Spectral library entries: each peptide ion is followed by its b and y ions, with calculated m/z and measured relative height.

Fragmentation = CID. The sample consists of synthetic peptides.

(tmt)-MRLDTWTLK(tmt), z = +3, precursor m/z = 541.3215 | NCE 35
259.16  6 b2^2+; 315.70  1 b3^2+; 361.21  1 b1; 373.22  100 b4^2+; 376.28  17 y1; 423.74  4 b5^2+; 439.27  3 y5^2+; 489.36  17 y2;
496.78  3 y6^2+; 516.78  3 b6^2+; 517.31  4 b2; 553.33  2 y7^2+; 567.30  5 b7^2+; 590.41  17 y3; 623.84  6 b8^2+; 631.38  1 y8^2+;
745.42  3 b4; 776.49  5 y4; 877.53  26 y5

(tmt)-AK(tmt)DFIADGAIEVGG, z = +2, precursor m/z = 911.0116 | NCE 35
474.26  1 y5; 610.36  48 b7^2+; 638.87  6 b8^2+; 658.47  1 b2; 674.39  36 b9^2+; 717.34  1 y8; 730.93  28 b10^2+; 773.49  11 b3;
795.45  100 b11^2+; 844.98  59 b12^2+; 873.50  20 b13^2+; 1033.64  3 b5; 1104.68  2 b6; 1219.71  7 b7; 1347.77  2 b9; 1460.85  2 b10

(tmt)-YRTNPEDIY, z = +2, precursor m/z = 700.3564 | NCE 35
382.72  2 b4^2+; 495.76  6 b6^2+; 504.24  3 y8^2+; 553.28  100 b7^2+; 609.82  13 b8^2+; 636.29  1 y5; 764.43  3 b4; 1105.55  2 b7

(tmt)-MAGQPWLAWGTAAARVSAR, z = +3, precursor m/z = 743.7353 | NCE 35
361.21  10 b1; 432.25  20 b2; 451.76  20 y9^2+; 489.27  30 b3; 573.31  20 y11^2+; 588.36  10 y5; 608.83  20 y12^2+; 617.33  100 b4;
659.39  10 y6; 665.37  20 y13^2+; 714.38  30 b5; 806.94  80 y15^2+; 870.97  20 y16^2+; 899.47  60 b15^2+; 900.46  50 b6; 902.52  20 y9;
935.00  90 y18^2+; 949.01  20 b16^2+; 992.52  20 b17^2+; 1013.54  30 b7; 1028.04  40 b18^2+; 1084.58  30 b8; 1329.74  20 y13

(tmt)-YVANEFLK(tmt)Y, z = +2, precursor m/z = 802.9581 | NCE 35
393.23  29 b1; 464.77  6 y5^2+; 492.30  22 b2; 539.34  21 y2; 563.34  15 b3; 652.42  13 y3; 677.38  13 b4; 712.42  100 b8^2+;
806.42  14 b5; 928.53  10 y5; 953.49  18 b6; 1042.58  22 y6; 1066.58  20 b7; 1113.61  41 y7; 1212.68  31 y8

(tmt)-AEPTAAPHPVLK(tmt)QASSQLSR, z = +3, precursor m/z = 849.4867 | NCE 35
301.21  12 b1; 374.70  3 y7^2+; 375.24  3 y3; 430.25  27 b2; 503.29  14 y4; 527.30  3 b3; 551.30  5 b9^2+; 590.33  6 y5;
600.83  9 b10^2+; 617.36  5 y9^2+; 628.35  9 b4; 657.37  10 b11^2+; 673.90  17 y10^2+; 677.36  5 y6; 699.39  21 b5; 723.44  5 y11^2+;
748.39  14 y7; 770.42  54 b6; 771.96  86 y12^2+; 836.00  23 b12^2+; 867.48  6 b7; 876.45  13 y8; 889.02  41 y14^2+; 900.03  6 b13^2+;
924.54  9 y15^2+; 935.55  12 b14^2+; 960.05  9 y16^2+; 1004.54  26 b8; 1010.58  6 y17^2+; 1022.58  5 b16^2+; 1059.11  100 y18^2+; 1086.61  13 b17^2+;
1101.59  1 b9; 1123.63  13 y19^2+; 1143.15  4 b18^2+; 1186.67  24 b19^2+; 1200.66  4 b10; 1233.71  8 y9; 1313.74  1 b11; 1346.80  10 y10;
1445.86  3 y11; 1542.92  21 y12; 1679.98  1 y13; 1777.03  3 y14

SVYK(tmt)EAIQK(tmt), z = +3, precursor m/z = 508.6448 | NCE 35
187.11  6 b2; 252.67  11 y2^2+; 309.21  32 y3^2+; 344.73  6 y4^2+; 350.17  6 b3; 354.22  11 b4^2+; 376.28  98 y1; 409.25  11 y5^2+;
418.74  26 b5^2+; 454.26  96 b6^2+; 504.33  57 y2; 574.83  21 b8^2+; 587.88  15 y6^2+; 617.42  100 y3; 669.41  23 y7^2+; 688.46  21 y4;
707.43  9 b4; 817.50  6 y5; 836.47  6 b5; 907.51  23 b6; 1020.59  6 b7

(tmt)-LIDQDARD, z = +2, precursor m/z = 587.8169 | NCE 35
343.25  6 b1; 361.18  80 y3; 456.34  7 b2; 521.30  19 b7^2+; 571.37  40 b3; 604.27  19 y5; 699.42  2 b4; 719.30  3 y6;
814.45  100 b5; 832.38  5 y7; 885.49  3 b6

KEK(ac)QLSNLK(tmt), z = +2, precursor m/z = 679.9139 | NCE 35
335.20  1 b5^2+; 345.72  2 y4^2+; 376.28  100 y1; 402.26  2 y5^2+; 428.25  5 b3; 466.29  7 y6^2+; 489.36  34 y2; 492.28  2 b8^2+;
551.35  5 y7^2+; 556.31  2 b4; 603.40  6 y3; 615.87  19 y8^2+; 669.39  2 b5; 756.43  5 b6; 870.47  15 b7; 931.58  6 y6;
983.55  13 b8; 1230.73  2 y8

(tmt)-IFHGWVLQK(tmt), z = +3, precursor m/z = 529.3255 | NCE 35
309.21  3 y3^2+; 314.19  3 b3^2+; 342.71  5 b4^2+; 343.25  13 b1; 358.75  1 y4^2+; 376.28  37 y1; 435.74  70 b5^2+; 451.79  3 y5^2+;
480.30  4 y6^2+; 485.28  100 b6^2+; 490.32  6 b2; 504.33  48 y2; 541.82  19 b7^2+; 548.83  2 y7^2+; 605.85  26 b8^2+; 617.42  47 y3;
622.36  3 y8^2+; 627.38  10 b3; 684.40  9 b4; 716.49  43 y4; 870.48  2 b5; 902.57  3 y5; 969.55  2 b6

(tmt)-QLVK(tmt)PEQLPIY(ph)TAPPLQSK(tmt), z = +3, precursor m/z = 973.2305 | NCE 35
358.23  3 b1; 376.28  5 y1; 449.78  17 y6^2+; 463.31  5 y2; 464.32  7 b4^2+; 471.31  4 b2; 485.30  2 y7^2+; 570.38  5 b3;
577.37  6 b6^2+; 591.37  4 y3; 641.40  20 b7^2+; 697.94  42 b8^2+; 704.45  2 y4; 713.88  1 y10^2+; 746.47  4 b9^2+; 762.41  7 y11^2+;
801.50  12 y5; 803.01  14 b10^2+; 818.95  3 y12^2+; 898.56  100 y6; 924.53  15 b11^2+; 927.64  17 b4; 947.50  5 y14^2+; 975.05  1 b12^2+;
996.03  1 y15^2+; 1010.57  47 b13^2+; 1059.09  2 b14^2+; 1070.64  7 y8; 1153.73  3 b6; 1164.16  1 b16^2+; 1174.66  4 y16^2+; 1224.19  1 y17^2+;
1228.19  1 b17^2+; 1271.71  1 b18^2+; 1280.73  5 y18^2+; 1281.79  6 b7; 1313.67  4 y9; 1394.88  20 b8; 1426.75  1 y10; 1523.81  19 y11;
1636.89  1 y12; 1991.05  2 y15